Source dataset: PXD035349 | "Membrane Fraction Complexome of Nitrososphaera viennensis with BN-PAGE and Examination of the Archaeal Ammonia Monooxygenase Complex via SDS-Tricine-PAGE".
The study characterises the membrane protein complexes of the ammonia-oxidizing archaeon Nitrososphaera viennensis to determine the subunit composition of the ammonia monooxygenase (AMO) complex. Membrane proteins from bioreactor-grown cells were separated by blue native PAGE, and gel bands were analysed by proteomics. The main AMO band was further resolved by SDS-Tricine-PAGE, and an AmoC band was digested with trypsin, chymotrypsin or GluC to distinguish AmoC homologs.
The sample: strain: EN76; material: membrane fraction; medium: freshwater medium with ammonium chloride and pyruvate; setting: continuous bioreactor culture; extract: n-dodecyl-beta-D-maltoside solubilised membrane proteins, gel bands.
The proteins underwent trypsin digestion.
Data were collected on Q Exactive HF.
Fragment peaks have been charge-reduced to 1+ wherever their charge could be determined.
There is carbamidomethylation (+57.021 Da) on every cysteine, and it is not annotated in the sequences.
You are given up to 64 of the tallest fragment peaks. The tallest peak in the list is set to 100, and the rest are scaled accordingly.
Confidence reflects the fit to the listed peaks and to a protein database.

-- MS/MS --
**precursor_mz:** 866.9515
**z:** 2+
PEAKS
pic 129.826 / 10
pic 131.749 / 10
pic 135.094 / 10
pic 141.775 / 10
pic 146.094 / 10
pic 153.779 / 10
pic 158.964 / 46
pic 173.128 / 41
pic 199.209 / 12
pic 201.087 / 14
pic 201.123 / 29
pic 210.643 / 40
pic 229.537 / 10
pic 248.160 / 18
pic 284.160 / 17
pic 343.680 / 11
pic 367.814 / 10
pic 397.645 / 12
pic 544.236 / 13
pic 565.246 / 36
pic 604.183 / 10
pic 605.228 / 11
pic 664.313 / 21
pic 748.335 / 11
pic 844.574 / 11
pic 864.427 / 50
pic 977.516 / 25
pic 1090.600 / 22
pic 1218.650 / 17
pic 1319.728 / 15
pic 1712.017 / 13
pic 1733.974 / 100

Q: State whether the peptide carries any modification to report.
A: No modifications to list.

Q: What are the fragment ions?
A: y2 +TK (248.160), y5 +SDD (565.246), y6 +V (664.313), y8 +SL (864.427), y9 +L (977.516), y10 +L (1090.600), y12 +GA (1218.650), b2 +SI (201.123), a2 (173.128)

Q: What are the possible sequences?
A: SIAENGALLSLVSDDTK
Confidence in the match: firm